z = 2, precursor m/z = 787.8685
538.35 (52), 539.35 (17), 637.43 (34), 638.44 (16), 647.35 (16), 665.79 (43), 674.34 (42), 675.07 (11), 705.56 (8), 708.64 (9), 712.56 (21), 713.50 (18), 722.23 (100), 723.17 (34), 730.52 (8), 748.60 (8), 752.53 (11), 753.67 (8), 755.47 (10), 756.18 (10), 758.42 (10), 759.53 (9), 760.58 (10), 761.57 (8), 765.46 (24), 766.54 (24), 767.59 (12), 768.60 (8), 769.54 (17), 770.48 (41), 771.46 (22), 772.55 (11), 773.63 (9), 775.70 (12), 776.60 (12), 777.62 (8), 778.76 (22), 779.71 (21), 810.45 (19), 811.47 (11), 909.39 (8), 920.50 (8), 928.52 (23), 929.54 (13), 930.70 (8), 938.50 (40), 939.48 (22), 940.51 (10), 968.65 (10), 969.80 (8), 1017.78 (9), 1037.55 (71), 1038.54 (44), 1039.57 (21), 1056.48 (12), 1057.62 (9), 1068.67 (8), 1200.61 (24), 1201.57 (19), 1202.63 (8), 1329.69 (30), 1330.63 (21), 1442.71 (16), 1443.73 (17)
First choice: ELFEQYGAVYEIN, 0.99
Modified residues: none; Molecular formula: C73H103N15O24; Theoretical neutral mass: 1573.7300 Da; Mass error: -4.8 ppm; Backbone bonds with an ion: 8 of 12; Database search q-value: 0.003; Organism: Homo sapiens; Neutral mass: 1573.722 Da
Peak assignments: {"y4+": 538.35, "y4+ iso1": 539.35, "y5+": 637.43, "y5+ iso1": 638.44, "b5+": 647.35, "y7+": 765.46, "b6+": 810.45, "b6+ iso1": 811.47, "b8-H2O+": 920.50, "y8+": 928.52, "y8+ iso1": 929.54, "b8+": 938.50, "b8+ iso1": 939.48, "b9+": 1037.55, "b9+ iso1": 1038.54, "y9+": 1056.48, "y9+ iso1": 1057.62, "b10+": 1200.61, "b10+ iso1": 1201.57, "b11+": 1329.69, "b11+ iso1": 1330.63, "b12+": 1442.71, "b12+ iso1": 1443.73}

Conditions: Source species: Homo sapiens. The sample: strain: MCF-10A; material: cells, GFP-CELF1 immunoprecipitate gel band; genotype: overexpression of GFP-tagged wild-type CELF1; extract: trypsin digest. The peptides result from digestion with trypsin. MS2 spectra: CID, acquired on Orbitrap Fusion Lumos. Fragments were measured at unit resolution, so match them within 0.5 m/z.